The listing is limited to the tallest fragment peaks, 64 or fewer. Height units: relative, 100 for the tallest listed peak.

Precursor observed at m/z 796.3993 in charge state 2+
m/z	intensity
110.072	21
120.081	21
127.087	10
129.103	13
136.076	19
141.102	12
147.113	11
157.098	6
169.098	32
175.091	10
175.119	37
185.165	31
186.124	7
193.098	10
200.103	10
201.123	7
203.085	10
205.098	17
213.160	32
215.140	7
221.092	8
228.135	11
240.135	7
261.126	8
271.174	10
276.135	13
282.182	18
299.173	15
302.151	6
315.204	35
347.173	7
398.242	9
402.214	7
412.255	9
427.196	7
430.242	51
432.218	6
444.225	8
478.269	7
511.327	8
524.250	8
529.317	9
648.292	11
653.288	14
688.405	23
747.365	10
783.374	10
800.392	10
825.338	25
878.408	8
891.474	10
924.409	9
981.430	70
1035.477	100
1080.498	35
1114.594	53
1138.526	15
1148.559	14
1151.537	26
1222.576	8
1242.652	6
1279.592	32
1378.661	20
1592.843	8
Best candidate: AMFGAPNNTPLYPAK 0.99
Modifications: none; Precursor error: -1.5 ppm; Bonds covered: 7 of 14; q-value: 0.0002; Organism: Streptomyces rimosus; Residues the ladder does not order: A1-M2, G4-A5, P6-T9, P10-L11, P13-A14
Labelled peaks: imm. F = 120.081, y1-H2O = 129.103, imm. Y = 136.076, y1 = 147.113, a2 = 175.091, y2-NH3 = 201.123, b2 = 203.085, y3 = 315.204, y4 = 478.269, y6 = 688.405, y10 = 1114.594, y12 = 1242.652

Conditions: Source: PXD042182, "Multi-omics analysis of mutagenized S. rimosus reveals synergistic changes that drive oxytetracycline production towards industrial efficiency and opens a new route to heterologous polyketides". This one is from Streptomyces rimosus subsp. rimosus. Sample details: material: cells. The protein sample was treated with trypsin for digestion. Instrument | Q Exactive HF. Fragment peaks have been charge-reduced to 1+ wherever their charge could be determined.